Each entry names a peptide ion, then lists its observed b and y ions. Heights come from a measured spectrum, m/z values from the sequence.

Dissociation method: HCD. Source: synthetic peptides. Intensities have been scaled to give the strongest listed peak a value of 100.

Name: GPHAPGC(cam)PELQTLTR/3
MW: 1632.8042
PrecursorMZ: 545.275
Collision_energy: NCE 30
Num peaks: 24
175.119 8 y1+
259.130 5 b6++
276.167 9 y2+
292.140 7 b3+
309.682 1 y5++
339.145 16 b7++
363.178 26 b4+
366.224 2 y6++
387.671 20 b8++
389.251 15 y3+
452.193 37 b9++
460.230 5 b5+
479.272 55 y8++
490.298 62 y4+
508.735 7 b10++
517.252 13 b6+
587.798 1 y10++
618.357 100 y5+
677.282 69 b7+
731.441 79 y6+
860.484 19 y7+
903.378 31 b9+
957.536 41 y8+
1016.462 8 b10+

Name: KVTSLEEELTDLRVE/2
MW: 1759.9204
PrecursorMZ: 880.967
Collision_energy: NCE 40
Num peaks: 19
148.060 2 y1+
228.171 8 b2+
247.129 4 y2+
329.218 6 b3+
403.230 8 y3+
416.250 2 b4+
516.314 100 y4+
529.334 2 b5+
631.341 6 y5+
658.377 1 b6+
732.389 7 y6+
845.473 11 y7+
916.462 1 b8+
974.515 10 y8+
1103.558 13 y9+
1232.600 11 y10+
1345.685 4 y11+
1432.717 3 y12+
1533.764 1 y13+

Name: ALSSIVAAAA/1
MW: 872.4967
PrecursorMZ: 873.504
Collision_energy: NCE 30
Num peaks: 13
161.092 16 y2+
185.128 58 b2+
232.129 18 y3+
272.160 53 b3+
303.166 11 y4+
359.193 89 b4+
402.235 29 y5+
472.277 100 b5+
515.319 27 y6+
571.345 64 b6+
642.382 73 b7+
713.419 44 b8+
784.456 18 b9+

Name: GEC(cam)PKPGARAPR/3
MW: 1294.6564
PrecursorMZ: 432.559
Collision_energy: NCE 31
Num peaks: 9
175.119 1 y1+
187.071 8 b2+
343.209 1 y3+
347.102 5 b3+
362.714 24 y7++
426.762 9 y8++
475.288 100 y9++
555.303 35 y10++
724.421 7 y7+

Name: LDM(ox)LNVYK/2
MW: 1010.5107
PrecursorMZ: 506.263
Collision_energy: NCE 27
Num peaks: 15
147.113 38 y1+
229.118 59 b2+
310.176 50 y2+
376.154 30 b3+
392.207 23 y6++
409.245 16 y3+
449.721 22 y7++
489.238 6 b4+
523.287 36 y4+
603.281 6 b5+
636.372 41 y5+
702.349 12 b6+
783.407 70 y6+
865.412 3 b7+
898.434 100 y7+

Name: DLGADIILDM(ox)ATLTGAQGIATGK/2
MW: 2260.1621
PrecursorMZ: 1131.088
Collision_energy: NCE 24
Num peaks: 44
147.113 3 y1+
204.134 29 y2+
229.118 8 b2+
286.140 7 b3+
305.182 43 y3+
357.177 16 b4+
376.219 95 y4+
472.204 39 b5+
489.303 9 y5+
546.325 48 y6+
585.288 99 b6+
674.383 30 y7+
698.372 91 b7+
745.420 16 y8+
782.406 3 y16++
802.442 81 y9+
811.456 38 b8+
838.948 7 y17++
895.490 6 y18++
903.489 100 y10+
926.483 18 b9+
953.004 2 y19++
988.522 2 y20++
1016.573 40 y11+
1017.033 6 y21++
1073.518 13 b10+
1117.621 49 y12+
1144.555 19 b11+
1188.658 30 y13+
1245.603 17 b12+
1335.694 27 y14+
1358.687 11 b13+
1450.721 67 y15+
1459.735 12 b14+
1516.756 3 b15+
1563.805 76 y16+
1587.793 5 b16+
1676.889 30 y17+
1715.852 4 b17+
1772.874 3 b18+
1789.973 4 y18+
1885.958 7 b19+
1905.000 2 y19+
1956.995 2 b20+

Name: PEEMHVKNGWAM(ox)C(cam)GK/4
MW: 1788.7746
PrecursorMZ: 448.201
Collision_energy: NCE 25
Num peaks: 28
147.113 11 y1+
204.134 11 y2+
227.103 19 b2+
256.104 7 y4++
291.622 22 y5++
312.626 26 b5++
356.145 19 b3+
364.165 44 y3+
384.662 4 y6++
403.522 78 b10+++
426.208 4 b7++
427.201 30 b11+++
476.213 7 b12+++
478.886 7 y12+++
483.229 7 b8++
487.186 7 b4+
511.200 81 y4+
511.740 11 b9++
521.900 7 y13+++
534.242 11 y9++
564.915 19 y14+++
582.237 100 y5+
583.776 19 y10++
604.779 15 b10++
624.245 15 b5+
640.298 11 b11++
652.305 7 y11++
723.313 7 b6+

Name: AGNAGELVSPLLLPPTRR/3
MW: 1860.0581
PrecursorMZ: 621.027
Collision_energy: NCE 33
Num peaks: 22
129.066 5 b2+
175.119 7 y1+
243.109 26 b3+
313.690 4 y5++
314.146 8 b4+
370.232 1 y6++
426.774 1 y7++
529.320 1 y4+
531.843 12 y9++
575.359 26 y10++
624.893 39 y11++
626.373 14 y5+
681.435 49 y12++
739.457 3 y6+
745.956 24 y13++
774.467 100 y14++
809.986 29 y15++
852.541 1 y7+
867.007 4 y16++
895.518 3 y17++
1062.678 2 y9+
1149.710 2 y10+

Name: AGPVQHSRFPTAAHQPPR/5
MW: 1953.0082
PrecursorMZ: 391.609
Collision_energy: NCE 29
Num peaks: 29
129.066 21 b2+
175.119 39 y1+
185.116 7 y3++
226.119 5 b3+
272.172 22 y2+
317.675 18 y5++
325.187 8 b4+
353.193 10 y6++
369.224 100 y3+
417.222 5 b8++
453.246 7 b5+
455.578 12 y12+++
486.585 5 b14+++
487.762 6 y9++
497.283 38 y4+
501.264 42 y13+++
539.283 10 b10++
543.950 14 y14+++
561.296 11 y10++
576.973 29 y15+++
589.807 8 b11++
590.305 8 b6+
609.324 6 y16+++
625.325 19 b12++
634.342 11 y5+
682.863 14 y12++
705.379 6 y6+
751.392 25 y13++
1249.644 4 b12+

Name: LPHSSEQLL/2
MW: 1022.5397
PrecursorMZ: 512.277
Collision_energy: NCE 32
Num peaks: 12
132.102 36 y1+
211.144 2 b2+
245.186 21 y2+
326.158 4 b6++
348.203 8 b3+
390.188 17 b7++
435.235 5 b4+
446.730 2 b8++
522.267 4 b5+
651.310 21 b6+
779.368 100 b7+
892.452 20 b8+

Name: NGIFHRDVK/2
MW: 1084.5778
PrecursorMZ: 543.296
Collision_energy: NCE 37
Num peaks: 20
147.113 33 y1+
172.072 73 b2+
246.181 41 y2+
285.156 34 b3+
327.688 6 y5++
361.208 3 y3+
401.222 16 y6++
420.709 10 b7++
457.764 4 y7++
470.243 2 b8++
486.275 10 y8++
517.309 17 y4+
569.283 2 b5+
654.368 45 y5+
725.384 3 b6+
801.437 100 y6+
840.411 33 b7+
914.521 7 y7+
939.480 4 b8+
971.542 5 y8+